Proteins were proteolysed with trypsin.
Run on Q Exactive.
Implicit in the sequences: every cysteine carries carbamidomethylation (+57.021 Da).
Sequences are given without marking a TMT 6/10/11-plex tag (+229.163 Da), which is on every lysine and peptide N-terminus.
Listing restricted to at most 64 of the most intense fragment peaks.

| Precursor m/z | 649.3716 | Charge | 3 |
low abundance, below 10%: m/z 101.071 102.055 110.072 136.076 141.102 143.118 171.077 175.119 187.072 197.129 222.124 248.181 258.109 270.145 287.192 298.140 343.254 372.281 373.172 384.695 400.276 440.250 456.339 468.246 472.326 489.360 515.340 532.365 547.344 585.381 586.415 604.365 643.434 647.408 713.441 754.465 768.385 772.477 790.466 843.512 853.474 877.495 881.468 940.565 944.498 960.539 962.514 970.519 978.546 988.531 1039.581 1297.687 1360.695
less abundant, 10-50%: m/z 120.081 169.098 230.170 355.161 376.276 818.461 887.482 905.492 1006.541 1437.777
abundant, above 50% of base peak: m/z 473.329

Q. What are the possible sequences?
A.
- GIFGDVSTPAEGIPK	confident

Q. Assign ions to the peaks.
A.
102.055 imm. E
120.081 imm. F
141.102 internal-PA-CO
169.098 internal-PA
187.072 internal-EG
230.170 cleaved tag
258.109 internal-AEG
270.145 internal-TPA
287.192 b1
298.140 internal-PAE
355.161 internal-PAEG
372.281 a2
376.276 y1
400.276 b2
468.246 internal-PAEGI
473.329 y2
547.344 b3
586.415 y3
604.365 b4
643.434 y4
754.465 y5-H2O
772.477 y5
790.466 a6
818.461 b6
843.512 y6
877.495 a7
887.482 b7-H2O
905.492 b7
940.565 y7
978.546 a8
988.531 b8-H2O
1006.541 b8
1360.695 b12